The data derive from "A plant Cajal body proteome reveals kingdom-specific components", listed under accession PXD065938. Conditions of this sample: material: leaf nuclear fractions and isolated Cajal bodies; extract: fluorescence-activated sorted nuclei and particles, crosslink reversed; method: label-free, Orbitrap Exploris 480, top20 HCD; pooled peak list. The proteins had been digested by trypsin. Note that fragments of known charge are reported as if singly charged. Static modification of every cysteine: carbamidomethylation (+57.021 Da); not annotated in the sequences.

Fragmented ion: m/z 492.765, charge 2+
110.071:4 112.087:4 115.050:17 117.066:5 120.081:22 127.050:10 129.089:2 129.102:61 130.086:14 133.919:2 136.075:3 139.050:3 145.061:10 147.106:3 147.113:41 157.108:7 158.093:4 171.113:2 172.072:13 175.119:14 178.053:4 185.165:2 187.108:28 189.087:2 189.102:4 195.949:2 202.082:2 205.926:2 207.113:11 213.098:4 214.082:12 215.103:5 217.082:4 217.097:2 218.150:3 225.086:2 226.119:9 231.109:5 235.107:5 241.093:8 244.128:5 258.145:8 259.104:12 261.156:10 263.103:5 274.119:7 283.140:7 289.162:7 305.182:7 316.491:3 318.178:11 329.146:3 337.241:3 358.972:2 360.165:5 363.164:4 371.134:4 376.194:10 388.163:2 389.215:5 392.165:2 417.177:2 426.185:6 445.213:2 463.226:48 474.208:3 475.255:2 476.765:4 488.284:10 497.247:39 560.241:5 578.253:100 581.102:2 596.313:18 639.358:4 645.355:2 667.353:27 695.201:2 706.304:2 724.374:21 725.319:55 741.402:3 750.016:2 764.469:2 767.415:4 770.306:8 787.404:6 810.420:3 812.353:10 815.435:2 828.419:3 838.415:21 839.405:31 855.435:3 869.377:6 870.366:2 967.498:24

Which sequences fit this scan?
RGPADVAGNK
Estimated probability: 99%

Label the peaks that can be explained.
112.087 Imm-R-NH3, 129.102 y1-H2O, 130.086 y1-NH3, 147.113 y1, 226.119 int(GPA), 244.128 y2-NH3, 261.156 y2, 318.178 y3, 389.215 y4, 488.284 y5, 497.247 b5, 596.313 b6, 639.358 a7, 667.353 b7, 724.374 b8, 810.420 a9, 828.419 y9, 838.415 b9

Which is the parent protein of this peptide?
Uncharacterized transmembrane protein DDB_G0289901-like (LOC104223387, A0A1U7WEP7, Nicotiana sylvestris), residues 322 to 331; number of other genes with the same peptide: 1.

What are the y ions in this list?
y1, y2, y3, y4, y5 and y9.